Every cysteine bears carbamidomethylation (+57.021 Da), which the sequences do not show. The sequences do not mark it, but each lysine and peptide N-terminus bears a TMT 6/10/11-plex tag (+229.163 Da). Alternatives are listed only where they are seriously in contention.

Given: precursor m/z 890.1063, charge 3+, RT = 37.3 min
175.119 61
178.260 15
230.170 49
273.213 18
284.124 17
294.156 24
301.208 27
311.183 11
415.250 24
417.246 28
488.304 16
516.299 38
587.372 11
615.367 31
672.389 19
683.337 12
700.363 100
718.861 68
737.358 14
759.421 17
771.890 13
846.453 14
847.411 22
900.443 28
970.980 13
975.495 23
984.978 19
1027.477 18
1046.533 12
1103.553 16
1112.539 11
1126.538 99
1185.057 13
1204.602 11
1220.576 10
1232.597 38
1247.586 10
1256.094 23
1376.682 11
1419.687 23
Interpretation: ANTVGSSEAGEPGRPEAEPGELER
Reliability: very strong
Could also be: none
Modifications: only the fixed ones; Bond coverage: 16 of 23; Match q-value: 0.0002; From protein: Myosin phosphatase Rho-interacting protein (Mprip, A0A9J7GDH0); Species: Cricetulus griseus; Order not shown by the fragments: P12-R14, P15-E16, A17-E18, P19-E21, L22-E23
Assigned peaks:
175.119 61 y1
178.260 15 ?
230.170 49 whole tag
273.213 18 a1
284.124 17 internal GEP
294.156 24 ?
301.208 27 b1
311.183 11 internal PGR
415.250 24 b2
417.246 28 y3
488.304 16 a3
516.299 38 b3
587.372 11 a4
615.367 31 b4
672.389 19 b5
683.337 12 y6-17
700.363 100 y6
718.861 68 y13^2
737.358 14 ?
759.421 17 b6
771.890 13 b14^2
846.453 14 b7
847.411 22 y16^2
900.443 28 y8
970.980 13 ?
975.495 23 b8
984.978 19 b18^2
1027.477 18 y20^2
1046.533 12 b9
1103.553 16 b10
1112.539 11 ?
1126.538 99 y10
1185.057 13 ?
1204.602 11 a11
1220.576 10 ?
1232.597 38 b11
1247.586 10 ?
1256.094 23 ?
1376.682 11 ?
1419.687 23 y13-17

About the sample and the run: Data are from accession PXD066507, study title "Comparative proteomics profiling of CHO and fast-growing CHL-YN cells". Sample organism: Cricetulus griseus. Sample conditions: tmt channels: CHO-K1-IgG cells, CHL-YN-IgG cells, lung tissue (triplicates); fraction: 12. The protease used was trypsin. Peptides were fragmented with HCD and the spectra were recorded on Orbitrap Fusion Lumos.